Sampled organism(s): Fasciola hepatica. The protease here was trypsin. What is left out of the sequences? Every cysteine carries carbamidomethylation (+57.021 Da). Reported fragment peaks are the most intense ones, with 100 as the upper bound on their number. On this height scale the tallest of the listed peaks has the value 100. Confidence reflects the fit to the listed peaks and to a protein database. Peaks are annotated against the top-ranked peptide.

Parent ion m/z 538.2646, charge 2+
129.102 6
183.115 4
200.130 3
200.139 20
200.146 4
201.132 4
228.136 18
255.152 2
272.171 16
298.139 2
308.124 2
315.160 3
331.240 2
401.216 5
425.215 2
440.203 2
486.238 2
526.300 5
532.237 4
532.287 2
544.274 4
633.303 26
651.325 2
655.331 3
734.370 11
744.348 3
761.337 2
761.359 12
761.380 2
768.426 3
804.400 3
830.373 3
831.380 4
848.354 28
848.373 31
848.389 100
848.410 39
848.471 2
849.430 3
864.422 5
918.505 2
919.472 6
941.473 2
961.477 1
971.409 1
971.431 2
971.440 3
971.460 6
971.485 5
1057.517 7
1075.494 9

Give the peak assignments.
a2 200.139 | b2 228.136 | y2 272.171 | b3-NH3 298.139 | y3 401.216 | b4-H2O 425.215 | b5 544.274 | y5 633.303 | y6-NH3 744.348 | y6 761.359 | y7-H2O 830.373 | y7-NH3 831.380 | y7 848.389 | y8 961.477

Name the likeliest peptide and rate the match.
NISQTMEPR (99%)